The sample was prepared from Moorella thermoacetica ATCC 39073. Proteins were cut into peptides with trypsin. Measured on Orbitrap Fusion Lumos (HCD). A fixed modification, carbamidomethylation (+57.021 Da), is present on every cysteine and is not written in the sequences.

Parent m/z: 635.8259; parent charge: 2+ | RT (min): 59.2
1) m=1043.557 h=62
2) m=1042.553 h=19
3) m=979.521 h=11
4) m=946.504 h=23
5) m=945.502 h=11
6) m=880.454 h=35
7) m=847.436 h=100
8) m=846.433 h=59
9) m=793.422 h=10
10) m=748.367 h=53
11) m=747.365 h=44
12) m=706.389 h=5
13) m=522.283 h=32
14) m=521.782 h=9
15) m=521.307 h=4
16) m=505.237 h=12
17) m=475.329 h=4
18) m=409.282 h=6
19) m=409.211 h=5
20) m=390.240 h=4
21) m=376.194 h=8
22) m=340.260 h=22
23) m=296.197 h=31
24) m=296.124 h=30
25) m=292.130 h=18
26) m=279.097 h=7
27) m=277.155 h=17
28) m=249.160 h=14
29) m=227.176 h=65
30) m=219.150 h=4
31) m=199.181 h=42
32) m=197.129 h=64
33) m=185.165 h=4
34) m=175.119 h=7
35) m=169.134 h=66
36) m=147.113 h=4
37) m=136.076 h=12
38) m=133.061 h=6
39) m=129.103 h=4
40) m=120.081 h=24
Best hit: SGFVSSANGGLFK
Reliability: high
Modifications: none
Mass error: +1.5 ppm
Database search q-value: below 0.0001
Protein match: NADPH-dependent FMN reductase (Moth_1770, Q2RHL8)
Order not fixed by the main ion series: S1-F3, A7-N8, G9-F12
Fragment annotation: 120.08: imm. F, 129.10: y1-H2O, 147.11: y1, 277.16: y2-NH3, 292.13: b3, 390.24: y3-NH3, 521.31: y5, 706.39: y7, 793.42: y8, 880.45: y9, 979.52: y10
Another precursor seems to contribute: LLPVVIEESNR [z=2] - 175.12: y1, 227.18: b2, 376.19: y3, 505.24: y4, 747.37: y6, 846.43: y7, 945.50: y8, 1042.55: y9